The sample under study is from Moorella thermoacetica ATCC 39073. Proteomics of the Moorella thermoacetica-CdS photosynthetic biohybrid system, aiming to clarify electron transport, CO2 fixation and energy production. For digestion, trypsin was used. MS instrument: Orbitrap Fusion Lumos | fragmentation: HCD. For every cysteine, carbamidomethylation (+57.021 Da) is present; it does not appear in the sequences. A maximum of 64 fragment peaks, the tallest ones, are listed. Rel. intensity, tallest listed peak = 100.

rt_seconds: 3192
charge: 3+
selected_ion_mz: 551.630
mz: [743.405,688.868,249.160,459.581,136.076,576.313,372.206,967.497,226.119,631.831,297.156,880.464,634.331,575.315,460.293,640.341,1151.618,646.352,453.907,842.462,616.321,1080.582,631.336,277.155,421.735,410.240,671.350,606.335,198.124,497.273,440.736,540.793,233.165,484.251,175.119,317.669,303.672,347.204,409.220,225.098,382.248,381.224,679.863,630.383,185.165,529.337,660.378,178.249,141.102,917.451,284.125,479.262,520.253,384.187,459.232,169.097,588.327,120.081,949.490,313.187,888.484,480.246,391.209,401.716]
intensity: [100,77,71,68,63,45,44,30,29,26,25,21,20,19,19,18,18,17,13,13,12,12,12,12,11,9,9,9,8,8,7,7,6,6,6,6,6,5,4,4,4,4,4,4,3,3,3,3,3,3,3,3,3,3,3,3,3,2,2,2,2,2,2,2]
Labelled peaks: 175.119 -> y1 +R, 347.204 -> y3 +TA, 460.293 -> y4 +L, 575.315 -> y5 +D, 646.352 -> y6 +A, 743.405 -> y7 +P, 372.206 -> y7 2+, 880.464 -> y8 +H, 440.736 -> y8 2+, 967.497 -> y9 +S, 484.251 -> y9 2+, 1080.582 -> y10 +L, 540.793 -> y10 2+, 1151.618 -> y11 +A, 576.313 -> y11 2+, 640.341 -> y12 2+ +Q, 688.868 -> y13 2+ +P, 459.581 -> y13 3+, 497.273 -> y14 3+ +L, 277.155 -> b2 +YL, 949.490 -> y9-H2O, 631.336 -> y12-H2O 2+, 631.831 -> y12-NH3 2+, 679.863 -> y13-H2O 2+, 249.160 -> a2, 141.102 -> int(PA-CO), 169.097 -> int(PA), 198.124 -> int(PQ-CO), 225.098 -> int(SH), 226.119 -> int(PQ), 284.125 -> int(PAD), 297.156 -> int(PQA), 313.187 -> int(QAL), 409.220 -> int(ALSH), 410.240 -> int(LPQA), 634.331 -> int(PQALSH), 136.076 -> imm(Y)
Interpretation: YLPQALSHPADLTAR
ID confidence: almost certain
Theoretical neutral mass: 1651.8682 Da
Matched intensity: 86%
Bond coverage: 13 of 14
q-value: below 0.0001
Neutral mass: 1651.868 Da
Stretches of unproven order: T13-A14